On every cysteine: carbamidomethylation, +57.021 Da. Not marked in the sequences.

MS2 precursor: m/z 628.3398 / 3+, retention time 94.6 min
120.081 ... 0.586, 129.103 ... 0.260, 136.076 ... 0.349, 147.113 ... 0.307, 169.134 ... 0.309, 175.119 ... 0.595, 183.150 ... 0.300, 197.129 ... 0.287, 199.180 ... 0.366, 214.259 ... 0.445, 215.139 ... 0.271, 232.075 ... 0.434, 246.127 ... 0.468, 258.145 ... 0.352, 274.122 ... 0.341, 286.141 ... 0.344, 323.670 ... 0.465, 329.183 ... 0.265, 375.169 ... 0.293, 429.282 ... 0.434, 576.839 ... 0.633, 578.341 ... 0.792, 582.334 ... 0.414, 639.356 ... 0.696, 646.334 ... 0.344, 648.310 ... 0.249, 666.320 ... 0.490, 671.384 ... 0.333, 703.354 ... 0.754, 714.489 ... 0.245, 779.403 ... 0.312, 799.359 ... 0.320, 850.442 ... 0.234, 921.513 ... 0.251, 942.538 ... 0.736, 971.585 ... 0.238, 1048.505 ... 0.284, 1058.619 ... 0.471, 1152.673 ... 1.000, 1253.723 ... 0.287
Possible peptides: {"N[Deamidated]GLACITPISALNQPGKK": "85%"}
Modified residues: deamidation on N1; Formula: C81H139N23O26S; Error: -0.4 ppm; Bonds covered: 7 of 17; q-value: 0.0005
Marked peaks: 129.10 [y(1)-H2O], 147.11 [y(1)], 258.15 [a(3)], 286.14 [b(3)], 375.17 [int CIT], 429.28 [y(4)], 576.84 [y(11)²⁺], 671.38 [y(6)], 942.54 [y(9)], 1152.67 [y(11)], 1253.72 [y(12)]

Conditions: Proteolysis was carried out with trypsin. Acquisition was done on Q Exactive HF.